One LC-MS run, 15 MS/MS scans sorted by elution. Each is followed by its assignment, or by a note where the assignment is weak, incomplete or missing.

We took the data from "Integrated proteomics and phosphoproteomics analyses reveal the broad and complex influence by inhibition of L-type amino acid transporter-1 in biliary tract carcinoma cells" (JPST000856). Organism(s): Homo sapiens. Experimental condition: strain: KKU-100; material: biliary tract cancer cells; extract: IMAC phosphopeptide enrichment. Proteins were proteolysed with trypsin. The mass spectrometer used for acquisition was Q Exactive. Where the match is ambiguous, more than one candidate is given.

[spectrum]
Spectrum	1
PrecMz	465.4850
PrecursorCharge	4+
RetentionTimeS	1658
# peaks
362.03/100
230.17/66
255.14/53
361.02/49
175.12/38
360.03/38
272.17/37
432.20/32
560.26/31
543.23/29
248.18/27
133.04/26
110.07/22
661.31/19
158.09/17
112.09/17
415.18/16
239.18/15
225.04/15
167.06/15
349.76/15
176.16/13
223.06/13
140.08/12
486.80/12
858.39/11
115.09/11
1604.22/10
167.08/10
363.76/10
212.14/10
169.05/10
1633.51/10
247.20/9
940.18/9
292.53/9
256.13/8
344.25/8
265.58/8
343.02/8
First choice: (+229.16)-RK(+229.16)C(+57.02)S(+79.97)QTQC(+57.02)PR - 99%
Calculated monoisotopic mass: 1857.9109 Da
Error: +0.0 ppm
Bond coverage: 5 of 9
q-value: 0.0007
Stretches of unproven order: R1-Q5
Peak identities:
112.09 → R-NH3 immonium
133.04 → C(cam) immonium
158.09 → y1-NH3
175.12 → y1
230.17 → cleaved tag
255.14 → y2-NH3
272.17 → y2
363.76 → b2-NH3 2+
415.18 → y3-NH3
432.20 → y3
486.80 → b4-H3PO4 2+
543.23 → y4-NH3
560.26 → y4
661.31 → y5
858.39 → y7-H3PO4

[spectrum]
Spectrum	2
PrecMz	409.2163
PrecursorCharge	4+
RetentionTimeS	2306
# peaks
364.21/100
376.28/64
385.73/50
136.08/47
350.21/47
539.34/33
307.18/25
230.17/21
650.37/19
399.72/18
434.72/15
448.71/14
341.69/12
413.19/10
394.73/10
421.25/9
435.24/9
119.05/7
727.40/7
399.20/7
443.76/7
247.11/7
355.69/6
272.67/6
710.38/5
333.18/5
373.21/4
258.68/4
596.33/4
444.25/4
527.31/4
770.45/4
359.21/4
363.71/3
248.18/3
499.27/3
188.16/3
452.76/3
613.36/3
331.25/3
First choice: (+229.16)-RTGS(+79.97)NAAQYK(+229.16) - 98%
Calculated monoisotopic mass: 1632.8391 Da
Error: -1.8 ppm
Bond coverage: 5 of 9
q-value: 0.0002
Stretches of unproven order: R1-G3, S4-N5, A7-Q8
Peak identities:
136.08 → Y immonium
230.17 → cleaved tag
272.67 → b3 2+
307.18 → b4-H3PO4 2+
364.21 → b5-H3PO4 2+
376.28 → y1
399.72 → b6-H3PO4 2+
413.19 → b5 2+
435.24 → b7-H3PO4 2+
448.71 → b6 2+
499.27 → b8-H3PO4 2+
527.31 → b3-NH3
539.34 → y2
613.36 → b4-H3PO4
650.37 → y3-NH3
727.40 → b5-H3PO4

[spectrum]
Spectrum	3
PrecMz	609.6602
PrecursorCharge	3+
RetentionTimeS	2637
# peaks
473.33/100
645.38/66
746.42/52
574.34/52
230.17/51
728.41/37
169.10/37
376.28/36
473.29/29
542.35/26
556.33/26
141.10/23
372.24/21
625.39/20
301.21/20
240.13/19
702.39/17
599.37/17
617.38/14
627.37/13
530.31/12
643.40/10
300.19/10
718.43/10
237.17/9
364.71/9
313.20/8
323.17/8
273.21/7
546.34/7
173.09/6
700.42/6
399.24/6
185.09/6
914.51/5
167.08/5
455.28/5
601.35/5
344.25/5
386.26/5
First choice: (+229.16)-AATTATPAATTS(+79.97)PK(+229.16) - 90%
Calculated monoisotopic mass: 1825.9592 Da
Error: -0.3 ppm
Bond coverage: 9 of 13
Stretches of unproven order: P7-A8, A9-S12
Peak identities:
141.10 → int(PA-CO)
169.10 → int(PA)
173.09 → int(AT)
230.17 → cleaved tag
237.17 → y2 2+
240.13 → int(PAA)
273.21 → a1
301.21 → b1
344.25 → a2
372.24 → b2
376.28 → y1
455.28 → b3-H2O
473.29 → b3
473.33 → y2
542.35 → y3-H3PO4
546.34 → a4
556.33 → b4-H2O
574.34 → b4
617.38 → a5
627.37 → b5-H2O
643.40 → y4-H3PO4
645.38 → b5
718.43 → a6
728.41 → b6-H2O
746.42 → b6
914.51 → b8

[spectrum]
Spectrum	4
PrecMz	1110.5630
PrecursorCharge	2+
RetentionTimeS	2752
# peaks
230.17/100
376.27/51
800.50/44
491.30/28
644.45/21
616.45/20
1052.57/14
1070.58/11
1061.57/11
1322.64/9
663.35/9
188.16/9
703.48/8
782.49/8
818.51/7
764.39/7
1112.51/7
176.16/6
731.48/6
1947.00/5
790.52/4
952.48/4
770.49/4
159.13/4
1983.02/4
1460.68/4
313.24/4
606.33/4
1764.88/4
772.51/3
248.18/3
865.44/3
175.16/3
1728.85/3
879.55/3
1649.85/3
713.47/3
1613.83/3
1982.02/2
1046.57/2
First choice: (+229.16)-GK(+229.16)SS(+79.97)PIC(+57.02)STTGDDK(+229.16) - 99%
Calculated monoisotopic mass: 2219.1113 Da
Error: +0.0 ppm
Bond coverage: 11 of 13
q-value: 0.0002
Stretches of unproven order: G1-K2, P5-I6
Peak identities:
230.17 → cleaved tag
376.27 → y1
491.30 → y2
606.33 → y3
616.45 → a2
644.45 → b2
663.35 → y4
703.48 → a3
713.47 → b3-H2O
731.48 → b3
764.39 → y5
800.50 → b4-H3PO4
865.44 → y6
952.48 → y7
1061.57 → prec-H3PO4 2+
1112.51 → y8
1322.64 → y10

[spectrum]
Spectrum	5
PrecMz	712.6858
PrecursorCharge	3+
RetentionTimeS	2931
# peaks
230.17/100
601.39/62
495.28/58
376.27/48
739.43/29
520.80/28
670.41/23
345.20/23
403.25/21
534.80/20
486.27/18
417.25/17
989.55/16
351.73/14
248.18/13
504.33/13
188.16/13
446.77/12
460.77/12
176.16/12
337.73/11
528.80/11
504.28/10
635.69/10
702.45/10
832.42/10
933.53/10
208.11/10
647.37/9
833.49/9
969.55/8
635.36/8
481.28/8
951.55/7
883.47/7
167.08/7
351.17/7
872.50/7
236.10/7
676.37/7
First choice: (+229.16)-DK(+229.16)MSS(+79.97)PPSS(+79.97)PQK(+229.16) - 90%
Calculated monoisotopic mass: 2135.0344 Da
Error: +0.6 ppm
Bond coverage: 7 of 11
Stretches of unproven order: S5-S9
Peak identities:
230.17 → cleaved tag
345.20 → b1
351.73 → b2 2+
376.27 → y1
417.25 → b3 2+
460.77 → b4 2+
495.28 → b5-H3PO4 2+
504.33 → y2
601.39 → y3
670.41 → y4-H3PO4
702.45 → b2
833.49 → b3
951.55 → y7-H3PO4
989.55 → b5-H3PO4

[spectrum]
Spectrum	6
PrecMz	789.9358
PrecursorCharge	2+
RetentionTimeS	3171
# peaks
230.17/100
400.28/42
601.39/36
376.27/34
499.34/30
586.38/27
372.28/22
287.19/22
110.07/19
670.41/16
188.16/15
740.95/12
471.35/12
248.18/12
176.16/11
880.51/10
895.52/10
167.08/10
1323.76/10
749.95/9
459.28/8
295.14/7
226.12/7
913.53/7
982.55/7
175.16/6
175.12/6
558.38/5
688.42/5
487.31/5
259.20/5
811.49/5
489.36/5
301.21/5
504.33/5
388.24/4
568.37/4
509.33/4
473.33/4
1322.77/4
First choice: (+229.16)-GLVSPQS(+79.97)PQK(+229.16) - 98%
Calculated monoisotopic mass: 1577.8584 Da
Error: -0.9 ppm
Bond coverage: 8 of 9
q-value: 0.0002
Stretches of unproven order: P5-Q6
Peak identities:
226.12 → int(PQ)
230.17 → cleaved tag
259.20 → a1
287.19 → b1
372.28 → a2
376.27 → y1
400.28 → b2
471.35 → a3
487.31 → y2-NH3
499.34 → b3
504.33 → y2
558.38 → a4
568.37 → b4-H2O
586.38 → b4
601.39 → y3
670.41 → y4-H3PO4
740.95 → prec-H3PO4 2+
811.49 → b6
880.51 → b7-H3PO4
895.52 → y6-H3PO4
982.55 → y7-H3PO4

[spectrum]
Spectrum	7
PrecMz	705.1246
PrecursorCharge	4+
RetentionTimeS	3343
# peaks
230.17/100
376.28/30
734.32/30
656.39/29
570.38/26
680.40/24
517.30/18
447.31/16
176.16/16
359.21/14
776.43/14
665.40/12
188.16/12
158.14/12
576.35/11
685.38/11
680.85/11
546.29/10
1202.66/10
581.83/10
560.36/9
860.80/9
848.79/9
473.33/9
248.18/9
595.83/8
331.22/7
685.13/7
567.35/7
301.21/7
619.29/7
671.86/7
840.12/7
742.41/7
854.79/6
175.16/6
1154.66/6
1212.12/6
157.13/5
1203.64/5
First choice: (+229.16)-EMEDK(+229.16)VTS(+79.97)PEK(+229.16)AEEAK(+229.16) - 85% or (+229.16)-EMEDK(+229.16)VT(+79.97)SPEK(+229.16)AEEAK(+229.16) - 10%
The site of the modification is ambiguous.
Calculated monoisotopic mass: 2816.4690 Da
Error: +0.1 ppm
Bond coverage: 11 of 15
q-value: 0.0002
Stretches of unproven order: M2-E3, T7-S8, P9-E10, A12-E13
Peak identities (top candidate):
230.17 → cleaved tag
331.22 → a1
359.21 → b1
376.28 → y1
447.31 → y2
546.29 → b5 2+
567.35 → y6 2+
576.35 → y3
595.83 → b6 2+
619.29 → b3
680.40 → y8 2+
734.32 → b4
776.43 → y5

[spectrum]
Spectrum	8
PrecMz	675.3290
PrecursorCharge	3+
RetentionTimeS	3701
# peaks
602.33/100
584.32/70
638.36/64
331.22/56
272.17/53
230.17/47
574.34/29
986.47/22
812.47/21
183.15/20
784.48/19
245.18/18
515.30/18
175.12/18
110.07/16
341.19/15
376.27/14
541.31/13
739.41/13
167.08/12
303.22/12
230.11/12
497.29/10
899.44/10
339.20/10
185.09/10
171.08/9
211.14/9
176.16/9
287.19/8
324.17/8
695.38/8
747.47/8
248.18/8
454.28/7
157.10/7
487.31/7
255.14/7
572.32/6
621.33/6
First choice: (+229.16)-TPSSPLQSC(+57.02)TPSLS(+79.97)PR - 99%
Calculated monoisotopic mass: 2022.9648 Da
Error: +0.2 ppm
Bond coverage: 6 of 15
Stretches of unproven order: P2-S3, P5-L6, Q7-S14
Peak identities:
157.10 → int(PS-CO)
167.08 → int(PS-H2O)
175.12 → y1
183.15 → int(PL-CO)
185.09 → int(PS)
211.14 → int(PL)
230.17 → cleaved tag
255.14 → y2-NH3
272.17 → y2
303.22 → a1
331.22 → b1
339.20 → int(PLQ)
341.19 → y3-H3PO4
454.28 → y4-H3PO4
487.31 → a3
497.29 → b3-H2O
515.30 → b3
541.31 → y5-H3PO4
574.34 → a4
584.32 → b4-H2O
602.33 → b4
638.36 → y6-H3PO4
739.41 → y7-H3PO4
784.48 → a6
812.47 → b6
899.44 → y8-H3PO4
986.47 → y9-H3PO4

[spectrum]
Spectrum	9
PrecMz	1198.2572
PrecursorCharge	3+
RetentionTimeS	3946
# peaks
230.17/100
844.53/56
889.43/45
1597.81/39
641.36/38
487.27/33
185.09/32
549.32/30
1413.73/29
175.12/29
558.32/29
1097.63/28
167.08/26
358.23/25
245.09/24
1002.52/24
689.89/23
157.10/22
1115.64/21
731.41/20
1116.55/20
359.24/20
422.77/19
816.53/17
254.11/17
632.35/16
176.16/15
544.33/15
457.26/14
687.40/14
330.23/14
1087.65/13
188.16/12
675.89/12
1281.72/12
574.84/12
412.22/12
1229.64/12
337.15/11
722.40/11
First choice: (+229.16)-QEK(+229.16)PSSPS(+79.97)PM(+15.99)PSSTPSPSLNLGNTEEAIR - 90% or (+229.16)-QEK(+229.16)PSS(+79.97)PSPM(+15.99)PSSTPSPSLNLGNTEEAIR - 5%
The site of the modification is ambiguous.
Calculated monoisotopic mass: 3591.7534 Da
Error: -1.0 ppm
Bond coverage: 12 of 28
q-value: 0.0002
Stretches of unproven order: P4-S6, P7-T14, P15-S16, P17-S18, G22-E26, A27-I28
Peak identities (top candidate):
157.10 → int(PS-CO)
167.08 → int(PS-H2O)
175.12 → y1
185.09 → int(PS)
230.17 → cleaved tag
245.09 → int(PM(+15.99))
330.23 → a1
358.23 → b1
359.24 → y3
412.22 → int(PSLN)
422.77 → b3 2+
487.27 → b2
549.32 → b6-H2O 2+
558.32 → b6 2+
641.36 → b8-H3PO4 2+
689.89 → b9-H3PO4 2+
816.53 → a3
844.53 → b3
889.43 → y8
1002.52 → y9
1087.65 → a6
1097.63 → b6-H2O
1115.64 → b6
1116.55 → y10
1229.64 → y11
1281.72 → b8-H3PO4
1413.73 → y13
1597.81 → y15

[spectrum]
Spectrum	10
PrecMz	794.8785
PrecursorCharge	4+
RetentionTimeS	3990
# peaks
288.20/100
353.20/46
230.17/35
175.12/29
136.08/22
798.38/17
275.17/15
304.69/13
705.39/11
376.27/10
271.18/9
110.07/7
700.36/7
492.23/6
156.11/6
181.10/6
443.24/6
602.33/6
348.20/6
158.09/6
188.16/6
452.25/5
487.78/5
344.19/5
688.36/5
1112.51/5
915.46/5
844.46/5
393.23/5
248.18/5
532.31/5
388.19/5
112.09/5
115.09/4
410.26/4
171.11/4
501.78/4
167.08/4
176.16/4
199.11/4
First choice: (+229.16)-YRSS(+79.97)PTVYNSPTDK(+229.16)EDYMTDLR - 80% or (+229.16)-YRS(+79.97)SPTVYNSPTDK(+229.16)EDYMTDLR - 5%
The site of the modification is ambiguous.
Peak identities (top candidate):
112.09 → R-NH3 immonium
136.08 → Y immonium
158.09 → y1-NH3
171.11 → int(PT-CO)
175.12 → y1
181.10 → int(PT-H2O)
199.11 → int(PT)
230.17 → cleaved tag
271.18 → y2-NH3
275.17 → b2 2+
288.20 → y2
353.20 → b4-H3PO4 2+
393.23 → b1
452.25 → b6-H3PO4 2+
492.23 → b6-H2O 2+
501.78 → b7-H3PO4 2+
532.31 → b2-NH3
602.33 → int(DK(+229.16)E)
700.36 → y9 2+
705.39 → b4-H3PO4
798.38 → y6
915.46 → int(PTDK(+229.16)ED)

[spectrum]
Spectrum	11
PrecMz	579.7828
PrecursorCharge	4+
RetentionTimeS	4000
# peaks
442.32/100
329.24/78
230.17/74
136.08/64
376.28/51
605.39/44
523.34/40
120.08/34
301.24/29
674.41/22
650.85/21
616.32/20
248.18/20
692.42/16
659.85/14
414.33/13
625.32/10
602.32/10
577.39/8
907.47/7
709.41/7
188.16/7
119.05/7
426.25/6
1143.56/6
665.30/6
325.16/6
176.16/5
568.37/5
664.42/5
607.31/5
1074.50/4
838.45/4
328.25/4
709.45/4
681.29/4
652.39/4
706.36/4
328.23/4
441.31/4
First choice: (+229.16)-VIYSQPS(+79.97)ARS(+79.97)EGEFK(+229.16) - 80% or (+229.16)-VIYS(+79.97)QPSARS(+79.97)EGEFK(+229.16) - 15% or (+229.16)-VIYS(+79.97)QPS(+79.97)ARSEGEFK(+229.16) - 5%
The site of the modification is ambiguous.
Peak identities (top candidate):
120.08 → F immonium
136.08 → Y immonium
230.17 → cleaved tag
301.24 → a1
329.24 → b1
376.28 → y1
414.33 → a2
442.32 → b2
523.34 → y2
577.39 → a3
605.39 → b3
652.39 → y3
664.42 → a4
674.41 → b4-H2O
692.42 → b4
709.41 → y4
838.45 → y5
907.47 → y6-H3PO4

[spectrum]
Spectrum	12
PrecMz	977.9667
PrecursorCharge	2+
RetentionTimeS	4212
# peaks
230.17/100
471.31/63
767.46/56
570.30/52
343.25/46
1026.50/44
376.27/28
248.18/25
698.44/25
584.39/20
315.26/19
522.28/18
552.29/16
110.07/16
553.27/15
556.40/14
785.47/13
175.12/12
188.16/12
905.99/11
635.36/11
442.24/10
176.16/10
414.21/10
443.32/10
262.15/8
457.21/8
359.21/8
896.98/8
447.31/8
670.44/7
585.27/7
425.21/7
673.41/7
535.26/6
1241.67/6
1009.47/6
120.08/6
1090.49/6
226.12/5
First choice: (+229.16)-LQINS(+79.97)PPFDQPM(+15.99)SR - 50% or (+229.16)-LQINSPPFDQPM(+15.99)S(+79.97)R - 45%
The site of the modification is ambiguous.
Peak identities (top candidate):
120.08 → F immonium
175.12 → y1
230.17 → cleaved tag
262.15 → y2
315.26 → a1
343.25 → b1
442.24 → y4-CH4SO
443.32 → a2
457.21 → int(PPFD)
471.31 → b2
556.40 → a3
570.30 → y5-CH4SO
584.39 → b3
585.27 → int(PPFDQ)
670.44 → a4
698.44 → b4
767.46 → b5-H3PO4
1026.50 → y9-CH4SO
1090.49 → y9

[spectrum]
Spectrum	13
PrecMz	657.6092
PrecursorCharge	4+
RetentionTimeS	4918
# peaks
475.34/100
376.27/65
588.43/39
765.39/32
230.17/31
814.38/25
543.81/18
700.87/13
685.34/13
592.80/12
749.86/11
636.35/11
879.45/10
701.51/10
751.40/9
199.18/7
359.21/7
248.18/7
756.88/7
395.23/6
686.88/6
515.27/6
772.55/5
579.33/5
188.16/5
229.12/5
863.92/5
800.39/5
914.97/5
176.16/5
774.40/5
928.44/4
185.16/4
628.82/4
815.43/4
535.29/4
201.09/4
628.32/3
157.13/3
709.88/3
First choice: (+229.16)-ESS(+79.97)K(+229.16)VDANEEVEALIVK(+229.16) - 55% or (+229.16)-ES(+79.97)SK(+229.16)VDANEEVEALIVK(+229.16) - 45%
The site of the modification is ambiguous.
Peak identities (top candidate):
201.09 → int(EA)
229.12 → int(EV)
230.17 → cleaved tag
359.21 → b1
376.27 → y1
475.34 → y2
515.27 → b3-H3PO4
535.29 → b5 2+
543.81 → b6-H3PO4 2+
579.33 → b7-H3PO4 2+
588.43 → y3
592.80 → b6 2+
628.32 → b7 2+
628.82 → b7 2+ isotope
636.35 → b8-H3PO4 2+
685.34 → b8 2+
700.87 → b9-H3PO4 2+
701.51 → y4
749.86 → b9 2+
765.39 → b10-H3PO4 2+
772.55 → y5
814.38 → b10 2+
863.92 → b11 2+
879.45 → b12-H3PO4 2+
914.97 → b13-H3PO4 2+
928.44 → b12 2+

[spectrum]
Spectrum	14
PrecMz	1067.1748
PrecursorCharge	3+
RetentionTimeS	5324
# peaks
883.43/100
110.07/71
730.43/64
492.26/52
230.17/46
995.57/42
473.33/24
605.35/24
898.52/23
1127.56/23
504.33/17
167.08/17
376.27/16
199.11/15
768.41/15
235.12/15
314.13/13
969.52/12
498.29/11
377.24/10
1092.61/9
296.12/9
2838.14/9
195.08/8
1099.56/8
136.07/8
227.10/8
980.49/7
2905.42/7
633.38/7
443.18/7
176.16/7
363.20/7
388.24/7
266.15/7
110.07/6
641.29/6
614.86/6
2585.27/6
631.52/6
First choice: (+229.16)-FDIYDPFHPTDEAYS(+79.97)PPPAPEQK(+229.16) - 75% or (+229.16)-FDIYDPFHPT(+79.97)DEAYSPPPAPEQK(+229.16) - 15% or (+229.16)-FDIYDPFHPTDEAY(+79.97)SPPPAPEQK(+229.16) - 10%
The site of the modification is ambiguous.
Peak identities (top candidate):
110.07 → H immonium
136.07 → Y immonium
199.11 → int(PT)
227.10 → int(PE)
230.17 → cleaved tag
235.12 → int(HP)
266.15 → int(PPA)
296.12 → int(PTD-H2O)
314.13 → int(PTD)
363.20 → int(PPPA)
376.27 → y1
377.24 → b1
443.18 → int(PTDE)
492.26 → b2
498.29 → y7 2+
504.33 → y2
605.35 → b3
633.38 → y3
730.43 → y4
768.41 → b4
883.43 → b5
898.52 → y6
980.49 → b6
995.57 → y7
1092.61 → y8
1099.56 → a7
1127.56 → b7

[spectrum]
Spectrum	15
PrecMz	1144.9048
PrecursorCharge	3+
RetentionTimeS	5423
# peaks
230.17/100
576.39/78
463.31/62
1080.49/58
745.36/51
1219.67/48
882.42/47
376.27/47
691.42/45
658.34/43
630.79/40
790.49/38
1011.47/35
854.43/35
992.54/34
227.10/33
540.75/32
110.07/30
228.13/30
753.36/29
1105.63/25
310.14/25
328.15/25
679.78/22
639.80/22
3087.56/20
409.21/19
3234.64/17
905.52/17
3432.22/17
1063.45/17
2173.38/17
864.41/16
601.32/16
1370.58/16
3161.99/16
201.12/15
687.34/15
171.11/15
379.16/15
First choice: (+229.16)-ENQGSHES(+79.97)PTLNPETVAINLSDVDLSK(+229.16) - 98%
Calculated monoisotopic mass: 3431.6863 Da
Error: +1.8 ppm
Bond coverage: 14 of 26
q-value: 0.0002
Stretches of unproven order: E1-Q3, S8-I18
Peak identities:
110.07 → H immonium
171.11 → int(VA)
201.12 → int(TV)
227.10 → int(PE)
228.13 → int(LN)
230.17 → cleaved tag
310.14 → int(PET-H2O)
328.15 → int(PET)
376.27 → y1
463.31 → y2
540.75 → b8-H3PO4 2+
576.39 → y3
601.32 → b3
639.80 → b10-H3PO4 2+
658.34 → b4
679.78 → b10-H2O 2+
691.42 → y4
745.36 → b5
753.36 → b12-H3PO4 2+
790.49 → y5
854.43 → a6
864.41 → b6-H2O
882.42 → b6
905.52 → y6
992.54 → y7
1011.47 → b7
1080.49 → b8-H3PO4
1105.63 → y8
1219.67 → y9